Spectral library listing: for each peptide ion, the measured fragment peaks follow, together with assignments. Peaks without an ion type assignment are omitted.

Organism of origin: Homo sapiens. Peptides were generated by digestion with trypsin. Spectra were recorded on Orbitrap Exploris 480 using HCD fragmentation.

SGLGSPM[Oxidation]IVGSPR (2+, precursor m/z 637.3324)
m=175.119 i=30 y1+
m=258.145 i=18 b3+
m=272.172 i=14 y2+
m=402.199 i=9 b5+
m=404.737 i=10 y8-CH4SO++
m=416.225 i=33 y4+
m=436.737 i=100 y8++
m=480.253 i=14 y9++
m=499.759 i=12 y10-H2O++
m=500.259 i=13 y10-H2O++ iso1
m=515.293 i=20 y5+
m=628.329 i=11 p-H2O++
m=628.378 i=12 y6+
m=775.412 i=14 y7+
m=808.468 i=33 y8-CH4SO+
m=872.466 i=82 y8+
m=952.522 i=15 y10-CH4SO+
m=959.497 i=12 y9+
m=1016.521 i=42 y10+
Confidence in the match: secure, 98%